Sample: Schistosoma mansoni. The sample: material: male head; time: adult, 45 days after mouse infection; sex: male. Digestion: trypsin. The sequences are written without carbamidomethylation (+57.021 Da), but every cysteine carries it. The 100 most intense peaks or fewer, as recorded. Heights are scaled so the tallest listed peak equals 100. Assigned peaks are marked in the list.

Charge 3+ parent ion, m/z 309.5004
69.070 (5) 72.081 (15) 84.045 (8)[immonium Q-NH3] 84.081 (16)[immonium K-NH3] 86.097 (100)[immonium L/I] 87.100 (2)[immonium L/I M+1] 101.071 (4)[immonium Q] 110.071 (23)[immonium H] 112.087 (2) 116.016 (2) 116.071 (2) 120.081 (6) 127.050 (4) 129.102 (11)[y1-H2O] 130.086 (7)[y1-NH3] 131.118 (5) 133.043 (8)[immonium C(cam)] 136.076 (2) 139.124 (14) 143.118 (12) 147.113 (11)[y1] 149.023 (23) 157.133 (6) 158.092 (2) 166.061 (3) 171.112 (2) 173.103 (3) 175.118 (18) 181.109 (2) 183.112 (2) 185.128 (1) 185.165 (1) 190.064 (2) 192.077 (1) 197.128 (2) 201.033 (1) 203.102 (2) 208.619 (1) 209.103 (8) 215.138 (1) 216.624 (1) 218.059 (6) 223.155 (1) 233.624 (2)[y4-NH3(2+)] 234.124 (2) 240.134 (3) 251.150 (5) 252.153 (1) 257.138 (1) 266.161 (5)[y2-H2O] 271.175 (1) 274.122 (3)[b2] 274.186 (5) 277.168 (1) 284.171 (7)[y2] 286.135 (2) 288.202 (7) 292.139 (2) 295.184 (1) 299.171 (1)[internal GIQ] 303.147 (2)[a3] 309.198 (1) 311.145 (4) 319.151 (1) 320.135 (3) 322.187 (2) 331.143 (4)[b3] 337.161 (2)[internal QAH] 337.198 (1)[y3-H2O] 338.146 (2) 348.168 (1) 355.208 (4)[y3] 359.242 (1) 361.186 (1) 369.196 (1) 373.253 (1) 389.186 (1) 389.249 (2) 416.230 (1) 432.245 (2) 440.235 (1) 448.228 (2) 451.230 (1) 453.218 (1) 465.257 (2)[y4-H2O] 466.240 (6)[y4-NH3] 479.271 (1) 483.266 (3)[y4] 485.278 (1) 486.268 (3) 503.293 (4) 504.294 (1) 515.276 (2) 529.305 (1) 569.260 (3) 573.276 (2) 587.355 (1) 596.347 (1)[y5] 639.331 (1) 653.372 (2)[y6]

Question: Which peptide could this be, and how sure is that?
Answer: LCGIQAHK
How sure: 0.99
Close rivals: n/a

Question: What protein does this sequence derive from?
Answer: T-complex protein 1 subunit epsilon (G4VF75), residues 33 to 40.

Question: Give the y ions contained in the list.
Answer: y1, y2, y3, y4, y5 and y6.

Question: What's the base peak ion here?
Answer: m/z 86.097 is due to immonium L/I, that is, the immonium ion of leucine or isoleucine.